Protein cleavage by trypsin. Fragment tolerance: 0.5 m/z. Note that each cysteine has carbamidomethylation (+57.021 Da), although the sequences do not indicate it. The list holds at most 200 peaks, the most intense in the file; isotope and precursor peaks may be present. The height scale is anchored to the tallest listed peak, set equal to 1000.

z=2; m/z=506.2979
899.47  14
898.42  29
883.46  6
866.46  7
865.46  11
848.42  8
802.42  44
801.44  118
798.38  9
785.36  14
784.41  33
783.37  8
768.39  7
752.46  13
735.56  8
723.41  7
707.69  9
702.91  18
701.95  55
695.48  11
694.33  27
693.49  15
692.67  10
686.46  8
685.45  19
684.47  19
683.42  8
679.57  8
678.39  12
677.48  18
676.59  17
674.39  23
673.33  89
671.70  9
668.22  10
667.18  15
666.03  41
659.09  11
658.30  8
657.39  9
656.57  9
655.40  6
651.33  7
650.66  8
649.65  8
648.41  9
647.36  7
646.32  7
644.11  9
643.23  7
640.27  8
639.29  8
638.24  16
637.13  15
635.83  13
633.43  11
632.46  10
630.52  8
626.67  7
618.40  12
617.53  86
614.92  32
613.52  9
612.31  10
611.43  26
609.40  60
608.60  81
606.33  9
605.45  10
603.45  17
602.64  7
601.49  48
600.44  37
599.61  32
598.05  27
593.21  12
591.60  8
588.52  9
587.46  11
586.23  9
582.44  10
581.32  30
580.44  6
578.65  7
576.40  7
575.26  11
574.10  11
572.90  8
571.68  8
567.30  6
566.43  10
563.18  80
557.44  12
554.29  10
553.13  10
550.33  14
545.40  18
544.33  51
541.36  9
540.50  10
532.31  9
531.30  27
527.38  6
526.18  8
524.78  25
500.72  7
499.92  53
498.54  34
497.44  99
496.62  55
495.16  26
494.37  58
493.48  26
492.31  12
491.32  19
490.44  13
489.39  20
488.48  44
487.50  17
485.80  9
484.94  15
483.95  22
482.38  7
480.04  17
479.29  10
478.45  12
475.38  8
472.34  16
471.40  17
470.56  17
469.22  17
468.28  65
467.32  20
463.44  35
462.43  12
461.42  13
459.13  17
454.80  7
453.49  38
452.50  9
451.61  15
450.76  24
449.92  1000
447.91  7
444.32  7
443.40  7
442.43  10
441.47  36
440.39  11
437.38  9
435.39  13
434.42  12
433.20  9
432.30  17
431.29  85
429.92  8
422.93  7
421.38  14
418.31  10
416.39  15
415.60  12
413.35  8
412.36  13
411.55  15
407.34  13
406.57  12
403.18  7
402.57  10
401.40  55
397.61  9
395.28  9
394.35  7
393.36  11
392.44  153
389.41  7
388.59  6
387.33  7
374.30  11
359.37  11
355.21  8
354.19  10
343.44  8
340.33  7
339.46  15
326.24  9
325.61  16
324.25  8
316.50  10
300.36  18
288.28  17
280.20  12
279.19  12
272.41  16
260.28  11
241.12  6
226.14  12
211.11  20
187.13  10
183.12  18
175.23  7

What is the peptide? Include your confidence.
LPQELGNLK 90%

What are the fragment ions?
* 431.29 = y4
* 544.33 = y5
* 673.33 = y6
* 801.44 = y7
* 898.42 = y8
* 449.92 = y8(2+)
* 211.11 = b2
* 468.28 = b4
* 581.32 = b5
* 784.41 = y7-NH3
* 392.44 = y7-H2O(2+)
* 497.44 = precursor-H2O(2+)
* 432.30 = y4 isotope
* 469.22 = b4 isotope
* 545.40 = y5 isotope
* 582.44 = b5 isotope
* 674.39 = y6 isotope
* 785.36 = y7-NH3 isotope
* 802.42 = y7 isotope
* 899.47 = y8 isotope

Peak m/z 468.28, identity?
m/z 468.28 is labelled b4, which refers to the first 4 residues (LPQE), charge 1+.

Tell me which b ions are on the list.
b2, b4 and b5.

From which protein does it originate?
Protein lap4 (CGI_10025025, K1QIL3), residues 351 to 359.